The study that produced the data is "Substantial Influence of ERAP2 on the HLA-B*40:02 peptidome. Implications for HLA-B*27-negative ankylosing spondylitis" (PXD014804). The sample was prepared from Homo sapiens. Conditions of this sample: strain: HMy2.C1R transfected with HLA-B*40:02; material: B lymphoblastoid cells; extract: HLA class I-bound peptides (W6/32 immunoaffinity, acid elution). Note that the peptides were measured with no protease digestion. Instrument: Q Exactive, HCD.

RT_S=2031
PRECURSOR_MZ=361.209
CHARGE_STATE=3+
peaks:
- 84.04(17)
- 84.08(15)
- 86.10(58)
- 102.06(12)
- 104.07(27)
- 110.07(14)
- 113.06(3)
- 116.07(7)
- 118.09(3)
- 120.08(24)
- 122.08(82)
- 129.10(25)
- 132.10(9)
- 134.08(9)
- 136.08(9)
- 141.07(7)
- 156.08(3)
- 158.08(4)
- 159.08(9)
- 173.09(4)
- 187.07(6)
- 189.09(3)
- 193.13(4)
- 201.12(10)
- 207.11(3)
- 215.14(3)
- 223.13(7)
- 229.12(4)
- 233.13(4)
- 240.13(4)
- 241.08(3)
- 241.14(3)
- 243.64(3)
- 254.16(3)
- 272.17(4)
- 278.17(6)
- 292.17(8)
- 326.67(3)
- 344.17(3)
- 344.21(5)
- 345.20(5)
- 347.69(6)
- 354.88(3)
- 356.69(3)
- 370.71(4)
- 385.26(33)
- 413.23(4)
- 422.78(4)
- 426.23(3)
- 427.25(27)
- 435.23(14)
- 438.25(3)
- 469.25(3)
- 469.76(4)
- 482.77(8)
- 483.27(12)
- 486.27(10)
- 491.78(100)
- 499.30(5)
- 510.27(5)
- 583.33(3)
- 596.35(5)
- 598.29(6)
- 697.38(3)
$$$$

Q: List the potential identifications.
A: VERTPNPRL - 0.99

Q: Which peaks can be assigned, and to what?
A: 132.10: y1 | 385.26: y3 | 193.13: y3++ | 499.30: y4 | 596.35: y5 | 427.25: y7++ | 491.78: y8++ | 229.12: b2 | 486.27: b4 | 243.64: b4++ | 292.17: b5++ | 482.77: y8-H2O++ | 483.27: y8-NH3++ | 201.12: a2 | 254.16: internal PR | 469.25: internal RTPN | 84.04: imm(E-H2O) | 86.10: imm(L/I) | 102.06: imm(E)

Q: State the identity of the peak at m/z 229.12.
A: The peak at m/z 229.12 comes from b2, that is, the first 2 residues (VE), charge 1+.

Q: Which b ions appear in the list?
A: b2, b4 and b5.

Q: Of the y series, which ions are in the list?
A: y1, y3, y4, y5, y7 and y8.